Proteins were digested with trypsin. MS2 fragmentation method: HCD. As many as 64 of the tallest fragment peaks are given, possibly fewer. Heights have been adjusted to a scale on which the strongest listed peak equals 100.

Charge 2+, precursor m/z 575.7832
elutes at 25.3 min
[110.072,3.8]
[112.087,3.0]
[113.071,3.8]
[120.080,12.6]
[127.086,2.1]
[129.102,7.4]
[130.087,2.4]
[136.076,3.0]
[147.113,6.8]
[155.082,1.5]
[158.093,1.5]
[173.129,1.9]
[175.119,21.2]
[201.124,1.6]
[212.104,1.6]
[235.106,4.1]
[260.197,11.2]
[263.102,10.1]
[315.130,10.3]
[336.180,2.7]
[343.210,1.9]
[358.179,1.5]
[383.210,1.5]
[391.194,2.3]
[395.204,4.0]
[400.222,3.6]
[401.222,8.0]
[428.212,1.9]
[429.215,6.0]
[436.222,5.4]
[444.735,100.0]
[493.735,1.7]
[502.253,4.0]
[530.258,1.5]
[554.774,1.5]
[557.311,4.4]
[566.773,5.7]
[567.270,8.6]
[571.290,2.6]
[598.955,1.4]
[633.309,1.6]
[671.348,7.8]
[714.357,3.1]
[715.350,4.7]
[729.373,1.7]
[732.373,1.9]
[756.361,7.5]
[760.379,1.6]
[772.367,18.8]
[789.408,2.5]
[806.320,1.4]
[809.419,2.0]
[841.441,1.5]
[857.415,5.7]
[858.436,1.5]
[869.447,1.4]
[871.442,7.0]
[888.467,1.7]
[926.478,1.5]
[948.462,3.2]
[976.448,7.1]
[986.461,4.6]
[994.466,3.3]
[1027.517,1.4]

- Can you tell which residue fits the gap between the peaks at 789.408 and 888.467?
  A gap of 99.059 fits valine (V), residue mass 99.068.

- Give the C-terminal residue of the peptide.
  Arginine, R.

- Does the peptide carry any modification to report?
  The answer is no.

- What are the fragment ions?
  [(112.087, "immonium R-NH3"), (120.080, "immonium F"), (158.093, "y1-NH3"), (175.119, "y1"), (235.106, "a2"), (263.102, "b2"), (358.179, "y6-NH3++"), (391.194, "y3"), (395.204, "y7++"), (436.222, "y8-NH3++"), (444.735, "y8++"), (493.735, "y9-NH3++"), (502.253, "y9++"), (530.258, "y4-NH3"), (566.773, "precursor-H2O++"), (567.270, "precursor-NH3++"), (714.357, "y6-H2O"), (715.350, "y6-NH3"), (732.373, "y6"), (760.379, "b7"), (772.367, "y7-NH3"), (789.408, "y7"), (871.442, "y8-NH3"), (888.467, "y8"), (948.462, "a9"), (976.448, "b9"), (986.461, "y9-NH3")]

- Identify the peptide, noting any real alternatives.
  1) FDVGGQRSER, secure

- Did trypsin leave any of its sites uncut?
  Cleavage did not occur after R7; the total is 1.

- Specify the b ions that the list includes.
  b2, b7 and b9.

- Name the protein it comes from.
  Guanine nucleotide-binding protein G(i) subunit alpha-3 (GNAI3, P08754, Homo sapiens), residues 199 to 208 (not unique: other genes encoding it, 12).